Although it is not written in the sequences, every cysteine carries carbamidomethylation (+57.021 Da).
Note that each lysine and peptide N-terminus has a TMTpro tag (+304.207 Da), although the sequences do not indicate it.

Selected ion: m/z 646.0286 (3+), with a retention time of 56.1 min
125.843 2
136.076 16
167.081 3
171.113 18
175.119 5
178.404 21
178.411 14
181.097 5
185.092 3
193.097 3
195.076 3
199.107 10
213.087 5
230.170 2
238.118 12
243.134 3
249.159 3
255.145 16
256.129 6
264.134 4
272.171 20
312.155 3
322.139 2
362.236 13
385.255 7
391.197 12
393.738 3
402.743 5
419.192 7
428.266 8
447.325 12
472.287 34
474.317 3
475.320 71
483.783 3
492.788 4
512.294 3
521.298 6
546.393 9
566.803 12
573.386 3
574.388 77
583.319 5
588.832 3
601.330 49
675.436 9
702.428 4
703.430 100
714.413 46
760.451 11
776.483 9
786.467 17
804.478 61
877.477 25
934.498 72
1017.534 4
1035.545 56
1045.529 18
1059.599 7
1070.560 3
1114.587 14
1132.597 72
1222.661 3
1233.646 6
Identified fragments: 136.076 [Y immonium]; 171.113 [internal-TP-CO]; 175.119 [y1]; 181.097 [internal-TP-H2O]; 199.107 [internal-TP]; 238.118 [internal-PTG-H2O]; 243.134 [internal-IE]; 255.145 [y2-NH3]; 256.129 [internal-PTG]; 272.171 [y2]; 322.139 [internal-TGY]; 362.236 [b1]; 385.255 [y3]; 419.192 [internal-PTGY]; 447.325 [a2]; 472.287 [y4]; 475.320 [b2]; 546.393 [a3]; 566.803 [y10^2]; 574.388 [b3]; 583.319 [y5-H2O]; 601.330 [y5]; 675.436 [a4]; 703.430 [b4]; 714.413 [y6]; 776.483 [a5]; 786.467 [b5-H2O]; 804.478 [b5]; 877.477 [y7]; 934.498 [y8]; 1017.534 [y9-H2O]; 1035.545 [y9]; 1059.599 [b8]; 1114.587 [y10-H2O]; 1132.597 [y10]; 1222.661 [b9]; 1233.646 [y11]
Ranking: {"GLVETPTGYIESLPR": "99%"}
Mods: only the fixed ones | Chemical formula: C81[13C]7H143N19[15N]2O27 | Calculated monoisotopic mass: 1935.0638 Da | Matched intensity: 86% | Taxon: Homo sapiens | Precursor neutral mass: 1935.064 Da | Peptide ends: one end was not made by the enzyme

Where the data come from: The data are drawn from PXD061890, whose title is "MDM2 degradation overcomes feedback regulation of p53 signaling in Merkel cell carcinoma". The sample was obtained from Homo sapiens. The digest was prepared with trypsin. MS/MS on Orbitrap Fusion Lumos, fragmentation by HCD.